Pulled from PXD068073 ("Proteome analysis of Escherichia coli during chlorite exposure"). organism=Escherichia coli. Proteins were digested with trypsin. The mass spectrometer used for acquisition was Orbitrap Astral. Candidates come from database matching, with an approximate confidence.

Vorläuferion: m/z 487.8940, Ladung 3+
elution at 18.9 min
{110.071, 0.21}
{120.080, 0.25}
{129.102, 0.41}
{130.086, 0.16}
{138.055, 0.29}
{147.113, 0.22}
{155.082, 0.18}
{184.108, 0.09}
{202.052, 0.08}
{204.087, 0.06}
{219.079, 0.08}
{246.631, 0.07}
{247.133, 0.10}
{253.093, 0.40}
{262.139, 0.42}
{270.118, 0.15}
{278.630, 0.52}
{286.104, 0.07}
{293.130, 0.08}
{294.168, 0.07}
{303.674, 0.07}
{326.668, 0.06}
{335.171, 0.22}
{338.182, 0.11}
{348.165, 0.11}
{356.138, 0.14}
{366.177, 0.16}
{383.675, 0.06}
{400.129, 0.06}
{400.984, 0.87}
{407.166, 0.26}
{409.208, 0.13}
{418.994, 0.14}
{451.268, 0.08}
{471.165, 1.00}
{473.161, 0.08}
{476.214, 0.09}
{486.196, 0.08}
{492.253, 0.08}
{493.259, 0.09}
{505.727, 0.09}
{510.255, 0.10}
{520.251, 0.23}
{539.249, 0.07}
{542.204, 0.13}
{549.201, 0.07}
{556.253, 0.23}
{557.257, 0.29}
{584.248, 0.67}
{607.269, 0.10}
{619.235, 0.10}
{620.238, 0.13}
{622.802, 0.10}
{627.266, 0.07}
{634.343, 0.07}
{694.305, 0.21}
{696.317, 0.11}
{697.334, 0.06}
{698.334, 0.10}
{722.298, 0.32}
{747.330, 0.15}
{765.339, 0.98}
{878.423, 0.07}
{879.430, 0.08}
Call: AM(ox)HDIIASD(-h2o)TFDK
Probability: 0.50
Competing matches: AM(ox)HDIIAS(-h2o)DTFDK - 0.25; AM(ox)HDIIASDT(-h2o)FDK - 0.15
The fragments leave the site open.
Source protein: Periplasmic chaperone Spy (spy, Q8XDZ4); Location: 86-98; Measured neutral mass: 1460.660 Da
Annotation for the leading candidate: {"y1": 147.113, "y2": 262.139, "y3": 409.208, "y4": 510.255, "y5": 607.269, "y6": 694.305, "y7": 765.339, "y8": 878.423, "b2": 219.079, "b3": 356.138, "b4": 471.165, "b5": 584.248, "b6": 697.334, "y1-H2O": 129.102, "y1-NH3": 130.086, "y7-H2O": 747.330, "b2-CH4SO": 155.082, "b4-CH4SO": 407.166, "b5-CH4SO": 520.251, "a5": 556.253, "int. HD": 253.093, "int. SD(-h2o)T": 286.104, "int. HDI": 366.177, "int. M(ox)HD": 400.129, "imm(H)": 110.071, "imm(F)": 120.080, "y8 13C": 879.430}